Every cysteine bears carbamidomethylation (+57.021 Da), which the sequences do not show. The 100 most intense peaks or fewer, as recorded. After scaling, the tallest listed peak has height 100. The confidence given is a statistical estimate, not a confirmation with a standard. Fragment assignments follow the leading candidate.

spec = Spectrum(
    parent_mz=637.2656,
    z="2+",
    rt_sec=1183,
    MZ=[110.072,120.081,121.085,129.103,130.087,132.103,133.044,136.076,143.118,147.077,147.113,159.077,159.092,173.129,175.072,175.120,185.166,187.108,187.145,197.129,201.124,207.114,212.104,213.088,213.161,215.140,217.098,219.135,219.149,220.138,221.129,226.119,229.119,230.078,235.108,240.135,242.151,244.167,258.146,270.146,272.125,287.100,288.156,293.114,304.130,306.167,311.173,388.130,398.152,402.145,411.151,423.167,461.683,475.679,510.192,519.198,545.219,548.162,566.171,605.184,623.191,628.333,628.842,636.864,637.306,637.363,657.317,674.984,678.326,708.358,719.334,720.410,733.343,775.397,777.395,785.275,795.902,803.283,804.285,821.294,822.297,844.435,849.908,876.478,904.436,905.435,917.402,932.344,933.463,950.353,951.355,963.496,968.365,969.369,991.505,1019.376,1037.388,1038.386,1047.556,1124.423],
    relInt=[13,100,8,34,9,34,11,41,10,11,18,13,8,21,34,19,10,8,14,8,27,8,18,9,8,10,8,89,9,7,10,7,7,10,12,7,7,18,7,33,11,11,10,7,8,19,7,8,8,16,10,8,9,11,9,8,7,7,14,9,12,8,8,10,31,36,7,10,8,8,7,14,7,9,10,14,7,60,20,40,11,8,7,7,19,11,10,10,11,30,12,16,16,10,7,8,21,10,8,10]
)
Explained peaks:
- 132.103: y1
- 219.135: y2
- 306.167: y3
- 708.358: y7
- 159.077: b2
- 566.171: b5
- 623.191: b6
- 821.294: b8
- 968.365: b9
- 201.124: y2-H2O
- 288.156: y3-H2O
- 388.130: b4-H2O
- 548.162: b5-H2O
- 605.184: b6-H2O
- 803.283: b8-H2O
- 950.353: b9-H2O
- 1037.388: b10-H2O
- 1124.423: b11-H2O
- 120.081: F immonium
- 133.044: C(cam) immonium
- 121.085: F immonium 13C
- 220.138: y2 13C
- 804.285: b8-H2O 13C
- 822.297: b8 13C
- 951.355: b9-H2O 13C
- 969.369: b9 13C
- 1038.386: b10-H2O 13C
Candidate: TGSCCGPTFSSL - 99%
Modifications: only the fixed ones; Elemental formula: C51H80N14O20S2; Calculated mass: 1272.5115 Da; Mass error: +4.1 ppm; Share of listed intensity explained: 41%

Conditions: The proteins had been digested by trypsin. Peptides were fragmented with HCD and the spectra were recorded on Orbitrap Fusion Lumos.